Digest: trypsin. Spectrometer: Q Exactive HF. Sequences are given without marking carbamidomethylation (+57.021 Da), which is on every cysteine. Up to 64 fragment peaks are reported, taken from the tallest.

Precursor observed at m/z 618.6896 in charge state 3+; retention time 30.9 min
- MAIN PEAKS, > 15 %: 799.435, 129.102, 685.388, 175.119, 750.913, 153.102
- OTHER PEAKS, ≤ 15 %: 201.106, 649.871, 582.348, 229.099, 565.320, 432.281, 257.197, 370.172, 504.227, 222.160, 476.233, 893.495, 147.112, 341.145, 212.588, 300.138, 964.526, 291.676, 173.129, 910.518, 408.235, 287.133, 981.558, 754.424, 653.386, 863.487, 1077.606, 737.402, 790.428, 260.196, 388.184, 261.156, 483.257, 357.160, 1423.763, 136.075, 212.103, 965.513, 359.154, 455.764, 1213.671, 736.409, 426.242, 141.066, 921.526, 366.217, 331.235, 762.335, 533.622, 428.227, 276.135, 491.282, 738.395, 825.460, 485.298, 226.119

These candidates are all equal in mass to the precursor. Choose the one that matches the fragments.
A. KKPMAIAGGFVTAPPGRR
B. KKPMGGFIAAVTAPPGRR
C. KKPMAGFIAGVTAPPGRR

Candidate C. Matched b and y ions by option: 13 for A, 12 for B and 17 for C.

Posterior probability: 0.99
Peaks accounted for:
m/z 129.102: b2(2+)
m/z 175.119: y1
m/z 201.106: int(PM-CO)
m/z 229.099: int(PM)
m/z 257.197: b2
m/z 276.135: int(AGF)
m/z 291.676: y5(2+)
m/z 300.138: int(PMA)
m/z 357.160: int(PMAG)
m/z 408.235: int(PPGR)
m/z 455.764: y9(2+)
m/z 485.298: b4
m/z 491.282: y10(2+)
m/z 504.227: int(PMAGF)
m/z 565.320: y5-NH3
m/z 582.348: y5
m/z 649.871: y13(2+)
m/z 653.386: y6
m/z 685.388: b14(2+)
m/z 737.402: y7-NH3
m/z 750.913: y15(2+)
m/z 754.424: y7
m/z 790.428: y16-H2O(2+)
m/z 799.435: y16(2+)
m/z 863.487: y17(2+)
m/z 893.495: y9-NH3
m/z 910.518: y9
m/z 964.526: y10-NH3
m/z 981.558: y10
m/z 1077.606: y11-NH3